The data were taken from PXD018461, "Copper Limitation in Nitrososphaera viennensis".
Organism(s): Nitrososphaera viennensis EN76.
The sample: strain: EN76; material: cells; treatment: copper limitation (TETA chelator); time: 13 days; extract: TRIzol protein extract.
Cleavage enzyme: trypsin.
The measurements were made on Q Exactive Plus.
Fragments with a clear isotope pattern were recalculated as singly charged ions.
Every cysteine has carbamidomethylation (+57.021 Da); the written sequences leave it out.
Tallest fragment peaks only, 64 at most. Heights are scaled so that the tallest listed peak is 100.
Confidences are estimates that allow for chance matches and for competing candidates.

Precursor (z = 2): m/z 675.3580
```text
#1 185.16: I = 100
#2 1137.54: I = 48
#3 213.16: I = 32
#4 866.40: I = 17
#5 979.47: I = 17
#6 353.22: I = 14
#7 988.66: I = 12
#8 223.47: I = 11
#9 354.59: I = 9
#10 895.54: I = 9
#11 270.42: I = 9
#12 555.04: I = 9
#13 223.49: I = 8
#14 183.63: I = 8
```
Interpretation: LVSALSTMRDEK, highly likely
Mods: none
Calculated mass: 1348.7021 Da
Mass error: -0.4 ppm
Matched intensity: 75%
Backbone bonds with an ion: 3 of 11
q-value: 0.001
Source protein: Putative peptidase M20 (NVIE_028190, A0A060HNP7)
Location: 254-265
Precursor neutral mass: 1348.701 Da
Peak assignments: 185.16 is a2; 213.16 is b2; 353.22 is b4-18; 866.40 is y7; 979.47 is y8; 1137.54 is y10